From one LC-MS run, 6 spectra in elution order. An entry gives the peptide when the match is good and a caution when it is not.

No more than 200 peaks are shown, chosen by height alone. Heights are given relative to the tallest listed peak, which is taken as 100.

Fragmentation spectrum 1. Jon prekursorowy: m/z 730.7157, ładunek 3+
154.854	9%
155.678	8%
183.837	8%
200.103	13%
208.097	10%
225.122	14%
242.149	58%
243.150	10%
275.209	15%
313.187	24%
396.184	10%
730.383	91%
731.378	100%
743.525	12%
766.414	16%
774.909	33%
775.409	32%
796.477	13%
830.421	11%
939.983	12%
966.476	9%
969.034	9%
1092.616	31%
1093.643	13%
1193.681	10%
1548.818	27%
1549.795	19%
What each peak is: 275.209 y2; 796.477 y7; 1092.616 y10; 1193.681 y11; 1548.818 y15; 774.909 y15++; 242.149 b2; 313.187 b3; 830.421 y16-H2O++; 225.122 b2-NH3; 730.383 prec+++; 200.103 int. QA; 243.150 b2 13C; 775.409 y15++ 13C
Possible peptides:
* LQAAGAEPSGNTPAQHAAEIKK picked at isotope +1 (90%)
Share of listed intensity explained: 62%; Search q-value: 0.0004; Source protein: Extra-cytoplasmic Solute Receptor protein (bug, Q1LR19); Order not fixed by the main ion series: L1-Q2, A4-E7, P8-N11, P13-Q15, H16-I20

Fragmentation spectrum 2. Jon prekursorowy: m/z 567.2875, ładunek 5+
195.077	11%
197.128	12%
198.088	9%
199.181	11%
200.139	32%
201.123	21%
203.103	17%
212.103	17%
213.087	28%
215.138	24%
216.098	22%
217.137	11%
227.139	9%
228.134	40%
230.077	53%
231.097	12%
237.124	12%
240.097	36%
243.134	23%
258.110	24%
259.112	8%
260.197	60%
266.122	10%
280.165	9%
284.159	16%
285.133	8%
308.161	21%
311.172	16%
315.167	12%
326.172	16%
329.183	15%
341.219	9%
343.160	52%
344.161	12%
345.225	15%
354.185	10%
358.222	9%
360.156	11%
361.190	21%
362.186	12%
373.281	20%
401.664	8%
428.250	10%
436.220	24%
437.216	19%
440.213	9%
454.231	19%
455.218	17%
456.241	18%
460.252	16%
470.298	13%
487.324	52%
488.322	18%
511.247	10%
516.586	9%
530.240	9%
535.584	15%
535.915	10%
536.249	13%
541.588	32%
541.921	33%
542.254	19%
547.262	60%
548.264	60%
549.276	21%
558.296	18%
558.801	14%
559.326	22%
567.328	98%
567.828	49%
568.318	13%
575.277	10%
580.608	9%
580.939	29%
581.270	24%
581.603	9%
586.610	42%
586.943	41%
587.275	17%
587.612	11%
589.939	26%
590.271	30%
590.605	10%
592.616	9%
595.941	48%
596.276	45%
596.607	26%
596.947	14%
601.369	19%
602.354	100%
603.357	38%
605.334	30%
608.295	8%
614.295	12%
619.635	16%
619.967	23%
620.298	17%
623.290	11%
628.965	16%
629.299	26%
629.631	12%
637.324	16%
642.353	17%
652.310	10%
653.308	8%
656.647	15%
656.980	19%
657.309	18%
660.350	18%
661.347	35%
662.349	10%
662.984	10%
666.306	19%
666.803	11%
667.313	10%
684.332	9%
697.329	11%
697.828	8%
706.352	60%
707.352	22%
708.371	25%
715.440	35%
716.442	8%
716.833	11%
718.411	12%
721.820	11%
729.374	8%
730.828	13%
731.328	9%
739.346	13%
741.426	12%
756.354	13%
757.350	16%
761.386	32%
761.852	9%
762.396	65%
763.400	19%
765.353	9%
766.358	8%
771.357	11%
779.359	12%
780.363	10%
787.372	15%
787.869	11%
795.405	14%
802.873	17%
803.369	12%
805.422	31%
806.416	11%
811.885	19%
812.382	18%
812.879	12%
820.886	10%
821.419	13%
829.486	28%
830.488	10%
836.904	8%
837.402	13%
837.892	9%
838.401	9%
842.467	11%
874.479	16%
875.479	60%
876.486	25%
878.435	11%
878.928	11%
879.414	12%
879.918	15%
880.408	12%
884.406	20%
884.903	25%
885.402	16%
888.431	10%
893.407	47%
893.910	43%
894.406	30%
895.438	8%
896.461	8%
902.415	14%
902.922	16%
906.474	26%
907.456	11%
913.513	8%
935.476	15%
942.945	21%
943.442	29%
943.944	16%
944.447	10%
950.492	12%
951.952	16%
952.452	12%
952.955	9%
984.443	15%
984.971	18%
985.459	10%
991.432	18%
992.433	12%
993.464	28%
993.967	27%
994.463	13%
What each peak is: 260.197 y2; 373.281 y3; 487.324 y4; 602.354 y5; 715.440 y6; 358.222 y6++; 829.486 y7; 231.097 b2; 757.350 b6; 820.886 b13++; 902.415 b14++; 951.952 b15++; 470.298 y4-NH3; 213.087 b2-H2O; 326.172 b3-H2O; 455.218 b4-H2O; 739.346 b6-H2O; 991.432 b8-H2O; 697.329 b11-H2O++; 761.852 b12-NH3++; 811.885 b13-H2O++; 893.407 b14-H2O++; 942.945 b15-H2O++; 943.442 b15-NH3++; 993.464 b16-H2O++; 203.103 a2; 311.172 int. TNL-H2O; 315.167 int. VTN; 329.183 int. TNL; 341.219 int. NLI; 343.160 int. NLN[+0.9840]; 428.250 int. VTNL; 344.161 int. NLN[+0.9840] 13C; 488.322 y4 13C; 603.357 y5 13C; 697.828 b11-H2O++ 13C; 716.442 y6 13C; 812.382 b13-H2O++ 13C; 812.879 b13-H2O++ 13C2; 830.488 y7 13C; 893.910 b14-H2O++ 13C; 894.406 b14-H2O++ 13C2; 902.922 b14++ 13C; 943.944 b15-NH3++ 13C; 944.447 b15-NH3++ 13C2; 952.452 b15++ 13C; 952.955 b15++ 13C2; 992.433 b8-H2O 13C; 993.967 b16-H2O++ 13C; 994.463 b16-H2O++ 13C2
Possible peptides:
* ETLEFHHDKHHQTYVTNLN[+0.9840]NLIK (85%)
* something else (15%)
Share of listed intensity explained: 28%; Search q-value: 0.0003; Source protein: Superoxide dismutase (sodB, Q1LR01); Order not fixed by the main ion series: E1-T2, L3-H6, H7-T13, I22-K23

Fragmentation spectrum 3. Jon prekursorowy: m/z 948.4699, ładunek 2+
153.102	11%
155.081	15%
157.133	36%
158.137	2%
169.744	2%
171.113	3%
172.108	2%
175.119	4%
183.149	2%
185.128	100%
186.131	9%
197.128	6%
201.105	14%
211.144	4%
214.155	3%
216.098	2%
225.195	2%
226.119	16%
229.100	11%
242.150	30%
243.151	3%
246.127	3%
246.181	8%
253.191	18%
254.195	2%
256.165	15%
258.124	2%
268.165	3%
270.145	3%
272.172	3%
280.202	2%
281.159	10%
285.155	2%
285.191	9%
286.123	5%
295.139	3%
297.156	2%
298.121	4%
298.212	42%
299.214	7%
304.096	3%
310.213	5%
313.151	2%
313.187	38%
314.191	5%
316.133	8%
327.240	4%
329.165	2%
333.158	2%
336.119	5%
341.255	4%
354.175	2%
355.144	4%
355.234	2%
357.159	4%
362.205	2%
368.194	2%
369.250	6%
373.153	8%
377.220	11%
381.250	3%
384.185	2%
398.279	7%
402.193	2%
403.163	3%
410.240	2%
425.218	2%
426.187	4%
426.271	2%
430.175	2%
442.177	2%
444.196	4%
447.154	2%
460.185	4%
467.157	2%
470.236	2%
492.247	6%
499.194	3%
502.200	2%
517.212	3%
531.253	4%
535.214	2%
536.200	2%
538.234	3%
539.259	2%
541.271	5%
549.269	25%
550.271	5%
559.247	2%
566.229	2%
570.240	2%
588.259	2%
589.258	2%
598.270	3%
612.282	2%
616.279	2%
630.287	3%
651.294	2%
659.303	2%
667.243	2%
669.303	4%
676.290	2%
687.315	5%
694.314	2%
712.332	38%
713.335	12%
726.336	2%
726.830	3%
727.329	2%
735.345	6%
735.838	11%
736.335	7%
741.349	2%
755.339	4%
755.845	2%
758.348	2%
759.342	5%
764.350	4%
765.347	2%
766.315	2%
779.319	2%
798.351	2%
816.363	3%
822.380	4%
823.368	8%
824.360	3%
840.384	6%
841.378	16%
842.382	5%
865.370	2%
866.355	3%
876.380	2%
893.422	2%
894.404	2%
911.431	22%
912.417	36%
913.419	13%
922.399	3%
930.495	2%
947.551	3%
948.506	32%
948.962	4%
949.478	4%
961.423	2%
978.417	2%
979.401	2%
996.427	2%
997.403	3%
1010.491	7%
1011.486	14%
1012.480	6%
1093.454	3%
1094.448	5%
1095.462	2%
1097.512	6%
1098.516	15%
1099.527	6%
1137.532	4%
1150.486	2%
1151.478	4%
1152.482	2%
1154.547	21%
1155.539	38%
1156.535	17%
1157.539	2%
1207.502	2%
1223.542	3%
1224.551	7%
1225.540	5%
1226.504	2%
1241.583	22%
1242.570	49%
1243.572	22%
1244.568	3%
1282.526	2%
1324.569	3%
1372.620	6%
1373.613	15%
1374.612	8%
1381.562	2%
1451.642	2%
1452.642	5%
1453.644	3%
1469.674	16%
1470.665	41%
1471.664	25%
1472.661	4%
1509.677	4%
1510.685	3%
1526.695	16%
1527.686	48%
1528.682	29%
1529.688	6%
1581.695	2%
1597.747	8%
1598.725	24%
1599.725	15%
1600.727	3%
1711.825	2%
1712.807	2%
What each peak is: 246.181 y2; 377.220 y3; 492.247 y4; 549.269 y5; 712.332 y6; 841.378 y7; 912.417 y8; 1011.486 y9; 1098.516 y10; 1155.539 y11; 1242.570 y12; 1373.613 y13; 687.315 y13++; 1470.665 y14; 735.838 y14++; 1527.686 y15; 764.350 y15++; 1598.725 y16; 1711.825 y17; 185.128 b2; 298.212 b3; 369.250 b4; 426.271 b5; 823.368 y7-H2O; 824.360 y7-NH3; 894.404 y8-H2O; 1137.532 y11-H2O; 1224.551 y12-H2O; 1452.642 y14-H2O; 726.830 y14-H2O++; 1509.677 y15-H2O; 755.339 y15-H2O++; 1581.695 y16-NH3; 280.202 b3-H2O; 157.133 a2; 341.255 a4; 398.279 a5; 155.081 int. GP; 171.113 int. VA; 201.105 int. PM-CO; 226.119 int. AGP; 229.100 int. PM; 242.150 int. IAG; 256.165 int. AIA; 286.123 int. GPM; 298.121 int. PMS-H2O; 304.096 int. GDM; 313.187 int. AIAG; 316.133 int. PMS; 336.119 int. YGD; 357.159 int. AGPM; 373.153 int. GPMS; 403.163 int. GDMV; 460.185 int. PMSGS; 467.157 int. YGDM; 158.137 a2 13C; 186.131 b2 13C; 243.151 int. IAG 13C; 299.214 b3 13C; 314.191 int. AIAG 13C; 550.271 y5 13C; 713.335 y6 13C; 727.329 y14-H2O++ 13C; 736.335 y14++ 13C; 755.845 y15-H2O++ 13C; 842.382 y7 13C; 913.419 y8 13C; 1012.480 y9 13C; 1099.527 y10 13C; 1156.535 y11 13C; 1157.539 y11 13C2; 1243.572 y12 13C; 1244.568 y12 13C2; 1374.612 y13 13C; 1453.644 y14-H2O 13C; 1471.664 y14 13C; 1472.661 y14 13C2; 1510.685 y15-H2O 13C; 1528.682 y15 13C; 1529.688 y15 13C2; 1599.725 y16 13C; 1600.727 y16 13C2
Possible peptides:
* IAIAGPMSGSVAQ[+0.9840]YGDMVK (98%)
Share of listed intensity explained: 69%; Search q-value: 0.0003; Source protein: Leucine/isoleucine/valine transporter subunit, periplasmic-binding component of ABC superfamily (livK1, Q1LKG9); Order not fixed by the main ion series: I1-A2, V18-K19

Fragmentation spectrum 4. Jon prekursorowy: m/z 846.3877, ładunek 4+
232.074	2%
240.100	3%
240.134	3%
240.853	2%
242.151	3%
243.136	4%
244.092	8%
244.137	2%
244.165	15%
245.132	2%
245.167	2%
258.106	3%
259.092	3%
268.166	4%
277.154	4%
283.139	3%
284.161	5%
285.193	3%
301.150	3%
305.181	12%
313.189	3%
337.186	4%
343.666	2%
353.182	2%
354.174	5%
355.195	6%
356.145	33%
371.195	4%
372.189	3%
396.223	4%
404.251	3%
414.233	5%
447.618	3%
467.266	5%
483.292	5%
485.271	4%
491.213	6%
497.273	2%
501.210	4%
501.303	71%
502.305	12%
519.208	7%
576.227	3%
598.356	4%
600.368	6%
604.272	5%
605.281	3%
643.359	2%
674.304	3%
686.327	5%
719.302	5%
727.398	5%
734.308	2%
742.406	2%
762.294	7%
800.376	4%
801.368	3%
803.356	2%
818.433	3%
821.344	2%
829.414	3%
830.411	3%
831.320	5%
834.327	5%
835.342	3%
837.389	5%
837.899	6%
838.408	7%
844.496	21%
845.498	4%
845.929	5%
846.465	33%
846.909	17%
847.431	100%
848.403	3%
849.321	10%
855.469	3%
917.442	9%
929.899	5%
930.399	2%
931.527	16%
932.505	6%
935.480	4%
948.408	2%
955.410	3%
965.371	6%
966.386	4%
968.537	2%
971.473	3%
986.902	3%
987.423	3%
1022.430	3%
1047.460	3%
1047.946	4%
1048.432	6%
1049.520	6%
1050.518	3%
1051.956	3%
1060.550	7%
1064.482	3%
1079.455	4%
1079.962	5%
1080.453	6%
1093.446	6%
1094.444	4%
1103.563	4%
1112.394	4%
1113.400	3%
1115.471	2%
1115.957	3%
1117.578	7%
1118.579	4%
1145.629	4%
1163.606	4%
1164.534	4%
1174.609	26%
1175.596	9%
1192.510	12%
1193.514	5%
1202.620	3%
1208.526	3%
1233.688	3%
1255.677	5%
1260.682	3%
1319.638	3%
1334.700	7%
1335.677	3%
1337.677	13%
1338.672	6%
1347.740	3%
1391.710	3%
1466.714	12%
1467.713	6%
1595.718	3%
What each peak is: 244.165 y2; 604.272 y5; 719.302 y6; 834.327 y7; 965.371 y8; 1112.394 y9; 986.902 y17++; 1022.430 y18++; 1079.455 y20++; 313.189 b4; 414.233 b5; 485.271 b6; 598.356 b7; 727.398 b8; 855.469 b9; 968.537 b10; 355.195 y3-H2O; 835.342 y14-NH3++; 396.223 b5-H2O; 467.266 b6-H2O; 1391.710 b16-H2O; 285.193 a4; 245.167 y2 13C; 1079.962 y20++ 13C; 1113.400 y9 13C
Possible peptides:
* AGALTAIEQINAAGGAN[+0.9840]GNKFEAVM[+15.9949]MDDAC[+57.0215]EPK picked at isotope +1 (50%)
* AGALTAIEQINAAGGANGN[+0.9840]KFEAVM[+15.9949]MDDAC[+57.0215]EPK picked at isotope +1 (35%)
Source protein: Leucine/isoleucine/valine transporter subunit, periplasmic-binding component of ABC superfamily (livK1, Q1LKG9)

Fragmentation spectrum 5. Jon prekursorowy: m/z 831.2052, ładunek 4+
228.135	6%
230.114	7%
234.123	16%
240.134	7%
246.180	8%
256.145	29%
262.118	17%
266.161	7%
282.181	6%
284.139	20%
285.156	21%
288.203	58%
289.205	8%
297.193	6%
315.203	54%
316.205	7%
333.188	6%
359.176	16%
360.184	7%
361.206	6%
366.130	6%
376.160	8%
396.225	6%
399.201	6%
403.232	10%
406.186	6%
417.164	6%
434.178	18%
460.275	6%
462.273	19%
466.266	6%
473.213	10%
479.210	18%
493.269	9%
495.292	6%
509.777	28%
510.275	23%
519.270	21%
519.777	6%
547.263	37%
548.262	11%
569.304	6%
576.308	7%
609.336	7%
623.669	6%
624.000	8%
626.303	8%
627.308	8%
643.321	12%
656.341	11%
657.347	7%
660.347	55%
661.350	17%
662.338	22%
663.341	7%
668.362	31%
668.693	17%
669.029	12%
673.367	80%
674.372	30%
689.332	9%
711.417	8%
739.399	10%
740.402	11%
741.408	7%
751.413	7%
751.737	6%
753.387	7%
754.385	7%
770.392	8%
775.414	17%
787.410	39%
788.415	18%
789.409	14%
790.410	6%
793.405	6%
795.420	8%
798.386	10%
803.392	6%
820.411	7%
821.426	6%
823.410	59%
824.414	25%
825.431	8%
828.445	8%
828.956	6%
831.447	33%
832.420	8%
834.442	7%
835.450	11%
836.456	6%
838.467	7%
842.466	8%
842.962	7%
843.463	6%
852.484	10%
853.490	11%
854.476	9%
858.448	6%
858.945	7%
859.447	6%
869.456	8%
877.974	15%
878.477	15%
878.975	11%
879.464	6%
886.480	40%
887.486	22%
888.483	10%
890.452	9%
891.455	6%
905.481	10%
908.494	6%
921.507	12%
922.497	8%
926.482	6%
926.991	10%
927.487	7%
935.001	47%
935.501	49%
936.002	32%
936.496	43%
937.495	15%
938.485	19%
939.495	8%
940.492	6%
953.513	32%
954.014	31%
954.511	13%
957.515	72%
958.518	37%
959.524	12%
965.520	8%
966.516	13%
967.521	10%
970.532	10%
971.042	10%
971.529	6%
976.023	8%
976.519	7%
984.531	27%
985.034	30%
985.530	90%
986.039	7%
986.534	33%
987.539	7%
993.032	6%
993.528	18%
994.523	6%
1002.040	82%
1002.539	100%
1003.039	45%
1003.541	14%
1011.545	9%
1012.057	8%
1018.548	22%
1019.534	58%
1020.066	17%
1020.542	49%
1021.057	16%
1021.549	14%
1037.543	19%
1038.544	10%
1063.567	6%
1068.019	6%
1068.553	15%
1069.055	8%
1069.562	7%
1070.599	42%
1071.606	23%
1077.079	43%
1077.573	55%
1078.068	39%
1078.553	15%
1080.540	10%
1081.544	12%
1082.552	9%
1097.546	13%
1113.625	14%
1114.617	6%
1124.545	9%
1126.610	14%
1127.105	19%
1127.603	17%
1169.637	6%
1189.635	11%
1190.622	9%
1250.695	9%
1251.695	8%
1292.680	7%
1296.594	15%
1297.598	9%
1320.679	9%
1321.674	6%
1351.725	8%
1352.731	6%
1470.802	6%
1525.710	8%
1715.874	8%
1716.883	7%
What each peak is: no ion series assigned
Possible peptides: no reliable match

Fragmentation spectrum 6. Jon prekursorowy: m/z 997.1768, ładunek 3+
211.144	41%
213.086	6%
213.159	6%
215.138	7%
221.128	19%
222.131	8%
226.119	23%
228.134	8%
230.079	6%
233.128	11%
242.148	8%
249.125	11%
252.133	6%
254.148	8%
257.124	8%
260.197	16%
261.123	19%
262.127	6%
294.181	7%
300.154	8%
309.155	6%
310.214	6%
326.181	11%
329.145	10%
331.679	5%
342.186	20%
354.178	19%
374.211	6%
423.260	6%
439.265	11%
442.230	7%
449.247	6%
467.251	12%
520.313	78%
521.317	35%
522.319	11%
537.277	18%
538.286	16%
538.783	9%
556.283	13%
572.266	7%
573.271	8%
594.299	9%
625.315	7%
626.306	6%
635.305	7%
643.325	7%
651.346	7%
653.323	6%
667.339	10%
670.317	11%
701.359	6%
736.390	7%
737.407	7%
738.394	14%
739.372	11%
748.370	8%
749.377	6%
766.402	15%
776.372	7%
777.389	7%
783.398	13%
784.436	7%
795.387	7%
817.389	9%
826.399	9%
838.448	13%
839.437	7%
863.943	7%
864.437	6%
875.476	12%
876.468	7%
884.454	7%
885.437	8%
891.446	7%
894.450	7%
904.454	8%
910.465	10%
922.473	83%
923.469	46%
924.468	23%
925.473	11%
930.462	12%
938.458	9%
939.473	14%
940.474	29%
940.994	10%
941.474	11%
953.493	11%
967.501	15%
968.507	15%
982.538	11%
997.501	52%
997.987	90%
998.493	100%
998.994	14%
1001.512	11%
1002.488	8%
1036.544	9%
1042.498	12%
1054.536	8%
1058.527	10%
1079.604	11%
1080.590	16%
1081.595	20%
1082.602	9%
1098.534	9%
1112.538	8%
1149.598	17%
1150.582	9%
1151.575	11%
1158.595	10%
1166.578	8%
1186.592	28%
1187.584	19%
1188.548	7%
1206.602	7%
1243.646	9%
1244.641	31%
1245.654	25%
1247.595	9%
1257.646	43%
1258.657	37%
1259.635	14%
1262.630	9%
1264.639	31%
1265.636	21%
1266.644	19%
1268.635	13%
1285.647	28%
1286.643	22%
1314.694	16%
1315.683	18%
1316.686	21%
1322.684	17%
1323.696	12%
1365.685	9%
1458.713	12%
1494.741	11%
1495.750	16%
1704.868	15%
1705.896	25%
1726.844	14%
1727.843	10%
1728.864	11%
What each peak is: 260.197 y2; 423.260 y3; 520.313 y4; 651.346 y5; 326.181 y5++; 738.394 y6; 922.473 y8; 1149.598 y10; 1264.639 y11; 1494.741 y13; 1704.868 y15; 354.178 b5; 817.389 b9; 930.462 b10; 1001.512 b11; 1058.527 b12; 1186.592 b13; 1285.647 b14; 904.454 y8-H2O; 1247.595 y11-NH3; 739.372 y13-NH3++; 449.247 b6-H2O; 1268.635 b14-NH3; 1365.685 b15-NH3; 1158.595 a13; 226.119 int. AGP; 242.148 int. LAG; 257.124 int. AGQ; 310.214 int. VPI; 329.145 int. VDN; 342.186 int. PIM; 374.211 int. PYI; 442.230 int. VDNL; 556.283 int. PIMVD; 521.317 y4 13C; 522.319 y4 13C2; 923.469 y8 13C; 924.468 y8 13C2; 925.473 y8 13C3; 1265.636 y11 13C; 1266.644 y11 13C2; 1286.643 b14 13C; 1495.750 y13 13C
Possible peptides:
* GAGPALNDVLAGQVPIMVDNLPSSMPYIK, carrying a sodium ion in place of a proton (+21.982 Da) at an undetermined site (90%)
Source protein: Extra-cytoplasmic Solute Receptor protein (bug, Q1LR19)

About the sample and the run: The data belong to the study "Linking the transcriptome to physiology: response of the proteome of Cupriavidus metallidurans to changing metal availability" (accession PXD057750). Organism of origin: Cupriavidus metallidurans CH34. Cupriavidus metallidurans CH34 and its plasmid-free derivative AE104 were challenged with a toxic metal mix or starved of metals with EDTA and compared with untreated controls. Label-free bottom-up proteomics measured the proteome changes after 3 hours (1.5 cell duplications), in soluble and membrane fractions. The sample was digested using trypsin. Precursors were fragmented using HCD; instrument: Orbitrap Exploris 480.